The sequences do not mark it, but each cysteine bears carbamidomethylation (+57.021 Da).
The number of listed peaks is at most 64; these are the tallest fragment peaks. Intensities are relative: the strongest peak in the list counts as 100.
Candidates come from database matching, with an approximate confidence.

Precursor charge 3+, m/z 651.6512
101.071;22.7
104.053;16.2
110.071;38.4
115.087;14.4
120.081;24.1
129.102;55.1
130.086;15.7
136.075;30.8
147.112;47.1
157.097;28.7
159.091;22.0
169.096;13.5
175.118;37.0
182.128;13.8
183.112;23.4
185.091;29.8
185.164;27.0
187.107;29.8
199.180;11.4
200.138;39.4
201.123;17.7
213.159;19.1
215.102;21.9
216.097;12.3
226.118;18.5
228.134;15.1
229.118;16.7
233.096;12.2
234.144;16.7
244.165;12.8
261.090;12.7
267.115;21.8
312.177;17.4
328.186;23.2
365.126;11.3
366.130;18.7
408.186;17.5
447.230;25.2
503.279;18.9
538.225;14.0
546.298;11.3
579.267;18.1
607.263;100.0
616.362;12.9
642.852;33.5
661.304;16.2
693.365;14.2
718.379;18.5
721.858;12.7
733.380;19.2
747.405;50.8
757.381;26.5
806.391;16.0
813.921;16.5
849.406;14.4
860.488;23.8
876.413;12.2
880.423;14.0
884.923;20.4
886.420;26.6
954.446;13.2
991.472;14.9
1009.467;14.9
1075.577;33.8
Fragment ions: y1-H2O 129.102 | y1 147.112 | Imm-H 110.071 | Imm-Y 136.075 | b2 185.091 | a2 157.097 | Imm-F 120.081 | Imm-Q 101.071 | y16++ 884.923 | y2 234.144 | y1-NH3 130.086 | a3 228.134 | y8 991.472 | y15++ 849.406 | y16-NH3++ 876.413
Proposed peptide: SPASSTNFGLHTDQYLSK
Confidence: 0.90
Formula: C85H129N23O30
Matched intensity: 27%
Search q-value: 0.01
From protein: SWI/SNF complex subunit SMARCC2-like (LOC116287162, A0A6P8H2M2)
Position in protein: 594-611
Residues whose order the peaks leave open: S1-P2, S4-L10, H11-L16

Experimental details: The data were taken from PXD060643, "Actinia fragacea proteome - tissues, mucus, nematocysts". The analysed material came from Actinia fragacea. The sample: material: nematocysts; extract: SDT buffer protein extract, trypsin digest. Cleaved with trypsin. Measured on Q Exactive HF.